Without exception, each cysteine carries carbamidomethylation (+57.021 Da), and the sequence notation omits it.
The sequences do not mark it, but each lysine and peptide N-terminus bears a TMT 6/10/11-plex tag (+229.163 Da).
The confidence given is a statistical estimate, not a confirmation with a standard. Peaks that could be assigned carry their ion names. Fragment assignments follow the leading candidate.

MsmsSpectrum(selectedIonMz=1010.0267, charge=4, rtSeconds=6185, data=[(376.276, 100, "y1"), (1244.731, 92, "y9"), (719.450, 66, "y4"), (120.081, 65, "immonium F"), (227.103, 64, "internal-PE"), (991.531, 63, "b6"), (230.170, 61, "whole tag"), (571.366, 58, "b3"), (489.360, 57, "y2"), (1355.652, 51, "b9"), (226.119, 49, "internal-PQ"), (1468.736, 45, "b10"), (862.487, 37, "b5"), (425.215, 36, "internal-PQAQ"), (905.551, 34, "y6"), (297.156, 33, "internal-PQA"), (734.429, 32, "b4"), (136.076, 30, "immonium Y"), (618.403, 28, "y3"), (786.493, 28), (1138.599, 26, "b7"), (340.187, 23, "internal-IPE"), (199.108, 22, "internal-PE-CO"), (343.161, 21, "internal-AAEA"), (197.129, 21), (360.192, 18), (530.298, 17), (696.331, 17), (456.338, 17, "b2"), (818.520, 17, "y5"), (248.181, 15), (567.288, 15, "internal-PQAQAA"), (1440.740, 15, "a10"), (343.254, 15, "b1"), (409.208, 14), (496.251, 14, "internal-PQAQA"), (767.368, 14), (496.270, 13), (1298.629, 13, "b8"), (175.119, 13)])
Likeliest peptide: LIDYQEFCGIPQAQAAEAAATDSIPEISVTELK [0.99]
Modifications: only the fixed ones; Calculated mass: 4036.0757 Da; Precursor error: +0.5 ppm; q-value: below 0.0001; Measured neutral mass: 4036.078 Da

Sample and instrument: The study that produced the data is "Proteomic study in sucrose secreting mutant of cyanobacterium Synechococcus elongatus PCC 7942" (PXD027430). The sample was obtained from Synechococcus elongatus PCC 7942 = FACHB-805. The digest was prepared with trypsin. Analysis was carried out on Q Exactive HF.